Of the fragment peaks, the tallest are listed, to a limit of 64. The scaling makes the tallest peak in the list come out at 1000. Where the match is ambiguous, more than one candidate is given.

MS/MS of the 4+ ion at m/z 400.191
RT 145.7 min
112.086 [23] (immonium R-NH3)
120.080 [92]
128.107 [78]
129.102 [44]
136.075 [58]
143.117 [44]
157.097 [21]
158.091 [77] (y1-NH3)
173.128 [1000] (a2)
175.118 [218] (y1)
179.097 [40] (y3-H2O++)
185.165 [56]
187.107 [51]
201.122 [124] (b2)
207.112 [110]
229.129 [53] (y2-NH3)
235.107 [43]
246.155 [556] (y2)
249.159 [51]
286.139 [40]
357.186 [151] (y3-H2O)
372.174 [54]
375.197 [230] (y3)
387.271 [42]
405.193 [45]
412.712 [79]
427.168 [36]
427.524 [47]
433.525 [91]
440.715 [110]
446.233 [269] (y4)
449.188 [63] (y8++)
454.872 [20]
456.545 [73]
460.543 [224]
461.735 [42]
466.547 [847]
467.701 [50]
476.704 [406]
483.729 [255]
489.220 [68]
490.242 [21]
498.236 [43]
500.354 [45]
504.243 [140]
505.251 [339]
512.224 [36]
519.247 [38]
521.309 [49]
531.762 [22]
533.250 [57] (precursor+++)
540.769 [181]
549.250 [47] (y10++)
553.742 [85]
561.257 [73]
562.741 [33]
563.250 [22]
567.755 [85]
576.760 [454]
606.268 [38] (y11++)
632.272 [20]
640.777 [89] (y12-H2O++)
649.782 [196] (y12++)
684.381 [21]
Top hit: SIVSNSIINADAEAR with a calcium ion in place of two protons (+37.947 Da) (unlocalised)
Certainty: strong
Also possible: nothing close
Measured neutral mass: 1596.735 Da

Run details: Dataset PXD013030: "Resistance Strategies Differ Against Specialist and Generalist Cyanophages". Conditions of this sample: organism: Synechococcus; treatment: cyanophage infection. The proteins underwent trypsin digestion. Run on Q Exactive, fragmented with HCD.